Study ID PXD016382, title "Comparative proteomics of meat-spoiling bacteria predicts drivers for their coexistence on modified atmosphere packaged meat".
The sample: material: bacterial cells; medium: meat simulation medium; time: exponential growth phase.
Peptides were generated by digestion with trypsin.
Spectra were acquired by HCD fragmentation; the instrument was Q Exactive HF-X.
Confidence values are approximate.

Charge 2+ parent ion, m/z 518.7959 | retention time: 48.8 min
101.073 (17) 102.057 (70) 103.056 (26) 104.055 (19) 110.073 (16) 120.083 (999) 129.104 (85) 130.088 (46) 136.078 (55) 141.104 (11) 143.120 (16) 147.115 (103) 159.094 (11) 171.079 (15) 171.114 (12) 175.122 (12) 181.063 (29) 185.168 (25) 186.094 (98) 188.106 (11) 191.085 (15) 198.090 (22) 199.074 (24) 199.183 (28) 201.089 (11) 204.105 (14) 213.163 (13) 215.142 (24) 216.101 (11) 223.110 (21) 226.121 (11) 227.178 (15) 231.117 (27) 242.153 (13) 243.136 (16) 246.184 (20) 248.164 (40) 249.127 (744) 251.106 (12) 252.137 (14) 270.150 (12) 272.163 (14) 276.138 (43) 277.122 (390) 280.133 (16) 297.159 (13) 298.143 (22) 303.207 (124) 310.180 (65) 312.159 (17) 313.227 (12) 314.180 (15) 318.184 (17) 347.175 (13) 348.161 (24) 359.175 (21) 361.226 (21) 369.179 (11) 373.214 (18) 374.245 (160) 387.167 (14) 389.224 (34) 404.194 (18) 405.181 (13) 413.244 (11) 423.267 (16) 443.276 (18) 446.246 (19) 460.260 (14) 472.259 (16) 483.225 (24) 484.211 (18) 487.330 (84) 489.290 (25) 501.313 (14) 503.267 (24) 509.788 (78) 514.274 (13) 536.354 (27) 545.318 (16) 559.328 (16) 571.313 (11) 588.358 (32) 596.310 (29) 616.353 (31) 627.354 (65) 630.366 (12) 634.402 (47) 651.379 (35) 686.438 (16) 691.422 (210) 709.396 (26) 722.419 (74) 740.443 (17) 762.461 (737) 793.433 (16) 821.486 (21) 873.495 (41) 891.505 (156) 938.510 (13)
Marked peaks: 147.115 is y1, 310.180 is y2, 423.267 is y3, 536.354 is y4, 651.379 is y5, 722.419 is y6, 821.486 is y7, 216.101 is b2, 129.104 is y1-H2O, 130.088 is y1-NH3, 198.090 is b2-H2O, 199.074 is b2-NH3, 297.159 is b3-H2O, 298.143 is b3-NH3, 369.179 is b4-NH3, 483.225 is b5-H2O, 484.211 is b5-NH3, 596.310 is b6-H2O, 709.396 is b7-H2O, 101.073 is a1, 188.106 is a2, 509.788 is precursor-H2O^2, 136.078 is Imm-Y
Shortlist:
* QSVADLLYK	90%
PTMs: none; Explained intensity: 14%; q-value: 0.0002; Source protein: Rrf2 family transcriptional regulator (RAK27_05915, A0AAW9K484); Residues: 132-140; Precursor neutral mass: 1035.577 Da
Further peaks fit a co-eluting peptide: FEAGFIAGVK [z=2] - 246.184 is y2, 277.122 is b2, 303.207 is y3, 348.161 is b3, 374.245 is y4, 405.181 is b4, 487.330 is y5, 634.402 is y6, 691.422 is y7, 762.461 is y8, 891.505 is y9